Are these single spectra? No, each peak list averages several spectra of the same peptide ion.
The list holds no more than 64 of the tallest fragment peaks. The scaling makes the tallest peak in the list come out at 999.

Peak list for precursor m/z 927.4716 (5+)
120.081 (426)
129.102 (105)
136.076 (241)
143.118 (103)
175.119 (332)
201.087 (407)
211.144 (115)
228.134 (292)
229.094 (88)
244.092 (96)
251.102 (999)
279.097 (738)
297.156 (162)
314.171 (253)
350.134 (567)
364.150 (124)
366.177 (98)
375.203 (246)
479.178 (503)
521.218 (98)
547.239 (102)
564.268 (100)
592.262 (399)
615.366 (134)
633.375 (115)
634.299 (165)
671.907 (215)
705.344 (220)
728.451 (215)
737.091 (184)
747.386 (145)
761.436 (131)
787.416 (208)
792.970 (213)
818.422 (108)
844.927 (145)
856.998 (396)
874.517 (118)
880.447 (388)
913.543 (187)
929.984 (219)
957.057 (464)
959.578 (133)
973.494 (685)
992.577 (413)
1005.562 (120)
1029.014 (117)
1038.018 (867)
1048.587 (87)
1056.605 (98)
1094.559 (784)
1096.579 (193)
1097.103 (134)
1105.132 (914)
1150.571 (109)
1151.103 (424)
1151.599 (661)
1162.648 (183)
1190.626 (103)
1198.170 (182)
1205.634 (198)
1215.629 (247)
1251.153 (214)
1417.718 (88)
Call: INFMQIAAGFGLETC(cam)DLNNEADPQASLQEIINRPGPALIHVR, probability 0.90
Explained intensity: 34% | Protein match: Acetolactate synthase isozyme 1 large subunit (ilvB, P08142) | Location: 498-539 | Taxon: Escherichia coli
Annotation:
120.081 (426) F immonium
129.102 (105) unassigned
136.076 (241) unassigned
143.118 (103) unassigned
175.119 (332) y1
201.087 (407) unassigned
211.144 (115) unassigned
228.134 (292) b2
229.094 (88) unassigned
244.092 (96) unassigned
251.102 (999) unassigned
279.097 (738) unassigned
297.156 (162) int(PQA)
314.171 (253) unassigned
350.134 (567) unassigned
364.150 (124) unassigned
366.177 (98) unassigned
375.203 (246) b3
479.178 (503) unassigned
521.218 (98) int(NFMQ)
547.239 (102) unassigned
564.268 (100) unassigned
592.262 (399) unassigned
615.366 (134) y11(2+)
633.375 (115) unassigned
634.299 (165) b5
671.907 (215) y12(2+)
705.344 (220) unassigned
728.451 (215) y13(2+)
737.091 (184) y20(3+)
747.386 (145) b6
761.436 (131) unassigned
787.416 (208) unassigned
792.970 (213) y14(2+)
818.422 (108) b7
844.927 (145) unassigned
856.998 (396) y15(2+)
874.517 (118) unassigned
880.447 (388) unassigned
913.543 (187) y16(2+)
929.984 (219) unassigned
957.057 (464) y17(2+)
959.578 (133) y9
973.494 (685) unassigned
992.577 (413) y18(2+)
1005.562 (120) unassigned
1029.014 (117) unassigned
1038.018 (867) unassigned
1048.587 (87) unassigned
1056.605 (98) y19(2+)
1094.559 (784) unassigned
1096.579 (193) unassigned
1097.103 (134) unassigned
1105.132 (914) y20(2+)
1150.571 (109) b11
1151.103 (424) unassigned
1151.599 (661) unassigned
1162.648 (183) y21(2+)
1190.626 (103) unassigned
1198.170 (182) y22(2+)
1205.634 (198) unassigned
1215.629 (247) unassigned
1251.153 (214) unassigned
1417.718 (88) unassigned

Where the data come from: The biological source of the sample is Escherichia coli. Method used for fragmentation: HCD.